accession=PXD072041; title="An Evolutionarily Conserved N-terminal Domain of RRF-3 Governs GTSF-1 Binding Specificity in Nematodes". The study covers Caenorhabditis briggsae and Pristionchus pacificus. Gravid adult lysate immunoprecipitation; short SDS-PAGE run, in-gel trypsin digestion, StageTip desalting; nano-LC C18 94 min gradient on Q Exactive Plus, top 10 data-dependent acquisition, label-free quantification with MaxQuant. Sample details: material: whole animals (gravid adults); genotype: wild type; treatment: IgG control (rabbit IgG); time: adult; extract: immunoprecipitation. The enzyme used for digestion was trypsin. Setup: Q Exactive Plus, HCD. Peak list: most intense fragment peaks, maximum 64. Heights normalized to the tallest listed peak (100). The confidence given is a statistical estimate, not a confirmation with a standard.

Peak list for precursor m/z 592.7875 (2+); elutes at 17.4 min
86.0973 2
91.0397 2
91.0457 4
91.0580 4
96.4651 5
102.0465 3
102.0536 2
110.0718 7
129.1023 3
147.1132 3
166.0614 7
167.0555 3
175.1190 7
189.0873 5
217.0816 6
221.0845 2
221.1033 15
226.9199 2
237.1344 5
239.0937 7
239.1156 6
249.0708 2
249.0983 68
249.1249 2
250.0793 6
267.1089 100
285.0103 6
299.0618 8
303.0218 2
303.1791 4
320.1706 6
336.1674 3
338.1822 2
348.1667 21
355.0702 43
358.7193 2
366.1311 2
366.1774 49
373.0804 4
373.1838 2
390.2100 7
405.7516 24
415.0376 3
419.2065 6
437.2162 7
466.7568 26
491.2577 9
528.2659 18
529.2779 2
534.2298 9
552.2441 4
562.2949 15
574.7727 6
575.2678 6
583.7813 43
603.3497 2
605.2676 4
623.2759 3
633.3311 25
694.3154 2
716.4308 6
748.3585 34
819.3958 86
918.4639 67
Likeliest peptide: EHVADAATSGAR
Posterior probability: 0.99
Modifications: none
Explained intensity: 73%
Backbone bonds with an ion: 10 of 11
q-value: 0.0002
From protein: Atad-3 (WBGene00112230, A0A2A6B7N8)
Protein's organism: Pristionchus pacificus
Residues the ladder does not order: G10-A11
Assigned peaks:
  267.1089 b2
  819.3958 y9
  249.0983 b2-H2O
  918.4639 y10
  366.1774 b3
  583.7813 prec-H2O^2
  748.3585 y8
  633.3311 y7
  348.1667 b3-H2O
  528.2659 y11^2
  562.2949 y6
  491.2577 y5
  534.2298 b5-H2O
  437.2162 b4
  390.2100 y4
  175.1190 y1
  110.0718 H immonium
  419.2065 b4-H2O
  239.1156 a2
  189.0873 internal-TS
  237.1344 internal-HV
  552.2441 b5
  605.2676 b6-H2O
  303.1791 y3
  623.2759 b6
  694.3154 b7
  102.0536 a1
  373.1838 y4-NH3
  338.1822 a3